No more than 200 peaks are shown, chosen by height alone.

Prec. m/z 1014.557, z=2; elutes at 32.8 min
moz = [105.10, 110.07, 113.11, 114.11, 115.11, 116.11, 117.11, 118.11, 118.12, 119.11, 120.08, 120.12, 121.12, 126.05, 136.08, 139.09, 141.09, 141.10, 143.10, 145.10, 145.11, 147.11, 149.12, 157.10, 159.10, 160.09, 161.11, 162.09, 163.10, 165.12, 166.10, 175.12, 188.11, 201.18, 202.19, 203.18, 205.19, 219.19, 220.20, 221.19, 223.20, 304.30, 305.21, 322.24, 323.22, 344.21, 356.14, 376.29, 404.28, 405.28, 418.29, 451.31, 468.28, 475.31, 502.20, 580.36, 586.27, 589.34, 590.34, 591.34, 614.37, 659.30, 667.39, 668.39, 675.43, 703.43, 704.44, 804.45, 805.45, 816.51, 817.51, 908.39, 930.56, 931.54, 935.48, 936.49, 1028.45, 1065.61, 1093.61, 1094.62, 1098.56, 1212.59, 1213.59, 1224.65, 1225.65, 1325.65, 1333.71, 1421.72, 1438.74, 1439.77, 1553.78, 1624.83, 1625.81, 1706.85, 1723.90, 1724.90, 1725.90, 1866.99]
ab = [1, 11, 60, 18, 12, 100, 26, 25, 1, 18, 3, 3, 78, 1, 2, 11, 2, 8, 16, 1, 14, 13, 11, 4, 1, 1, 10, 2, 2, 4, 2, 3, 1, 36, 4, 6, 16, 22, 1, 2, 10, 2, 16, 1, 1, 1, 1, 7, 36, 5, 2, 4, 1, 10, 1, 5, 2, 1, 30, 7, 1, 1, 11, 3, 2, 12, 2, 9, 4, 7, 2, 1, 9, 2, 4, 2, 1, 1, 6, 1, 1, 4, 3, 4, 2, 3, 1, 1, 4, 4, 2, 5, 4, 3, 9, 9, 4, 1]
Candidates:
- [iTRAQ8plex]-VADLLNYMHSK[iTRAQ8plex]E [0.99]
Monoisotopic mass: 2027.0971 Da | Explained intensity: 68% | Backbone bonds with an ion: 10 of 11 | Neutral mass: 2027.099 Da | Order not fixed by the main ion series: K11-E12
Annotation: Imm-H at 110.07; reporter at 113.11; reporter at 114.11; reporter at 115.11; reporter at 116.11; reporter at 117.11; reporter at 118.11; reporter at 118.12; reporter at 119.11; reporter at 120.12; reporter at 121.12; Imm-Y at 136.08; tag ion at 305.21; a1 at 376.29; b1 at 404.28; b1 iso1 at 405.28; b2 at 475.31; y2 at 580.36; b3 at 590.34; b3 iso1 at 591.34; y3 at 667.39; y3 iso1 at 668.39; a4 at 675.43; b4 at 703.43; y4 at 804.45; y4 iso1 at 805.45; b5 at 816.51; b5 iso1 at 817.51; b6 at 930.56; y5 at 935.48; b7 at 1093.61; b7 iso1 at 1094.62; y6 at 1098.56; y7 at 1212.59; y7 iso1 at 1213.59; b8 at 1224.65; b8 iso1 at 1225.65; y8 at 1325.65; y9-17 at 1421.72; y9 at 1438.74; y10 at 1553.78; y11 at 1624.83

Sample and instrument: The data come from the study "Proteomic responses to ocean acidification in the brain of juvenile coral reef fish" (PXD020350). Sample: Acanthochromis polyacanthus. Sample details: material: whole brain; time: juvenile, 5 weeks old; extract: protein, tryptic peptides, SCX fractionated; mixed channels: control and elevated CO2 (short-term, long-term, inter-generational) for sensitive and tolerant parental phenotypes. Cleavage enzyme: trypsin. The data come from Q Exactive HF.